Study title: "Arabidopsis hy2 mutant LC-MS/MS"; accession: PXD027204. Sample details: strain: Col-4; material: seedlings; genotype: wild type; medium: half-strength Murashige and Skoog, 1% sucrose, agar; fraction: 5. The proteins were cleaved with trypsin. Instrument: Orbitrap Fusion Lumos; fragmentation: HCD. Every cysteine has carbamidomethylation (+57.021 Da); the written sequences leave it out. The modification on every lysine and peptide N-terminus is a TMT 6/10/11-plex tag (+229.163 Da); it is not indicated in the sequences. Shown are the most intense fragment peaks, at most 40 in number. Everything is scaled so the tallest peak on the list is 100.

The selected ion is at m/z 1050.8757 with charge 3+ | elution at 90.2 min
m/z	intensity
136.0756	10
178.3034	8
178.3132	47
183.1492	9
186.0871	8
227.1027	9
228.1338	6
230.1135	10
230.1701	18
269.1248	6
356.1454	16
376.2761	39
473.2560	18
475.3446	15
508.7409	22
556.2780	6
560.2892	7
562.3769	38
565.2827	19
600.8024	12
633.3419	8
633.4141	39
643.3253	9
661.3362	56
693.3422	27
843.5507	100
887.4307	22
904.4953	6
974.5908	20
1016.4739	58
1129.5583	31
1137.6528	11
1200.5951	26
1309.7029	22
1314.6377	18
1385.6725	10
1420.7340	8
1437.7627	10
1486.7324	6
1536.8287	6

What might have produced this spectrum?
AGDSTPEELANATQVQGDYMPIASVK, 0.99

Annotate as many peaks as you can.
376.2761 is y1, 475.3446 is y2, 562.3769 is y3, 633.4141 is y4, 843.5507 is y6, 974.5908 is y7, 1137.6528 is y8, 1309.7029 is y10, 1437.7627 is y11, 1536.8287 is y12, 473.2560 is b3, 560.2892 is b4, 661.3362 is b5, 887.4307 is b7, 1016.4739 is b8, 1129.5583 is b9, 1200.5951 is b10, 1314.6377 is b11, 1385.6725 is b12, 1486.7324 is b13, 1420.7340 is y11-NH3, 643.3253 is b5-H2O, 633.3419 is a5, 186.0871 is internal AN, 227.1027 is internal PE, 228.1338 is internal QV, 230.1135 is internal TQ, 356.1454 is internal PEE, 136.0756 is imm. Y, 230.1701 is whole tag

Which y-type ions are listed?
y1, y2, y3, y4, y6, y7, y8, y10, y11 and y12.

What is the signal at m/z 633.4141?
It is y4 at m/z 633.4141: the last 4 residues (ASVK), charge 1+.

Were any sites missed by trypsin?
The peptide contains none.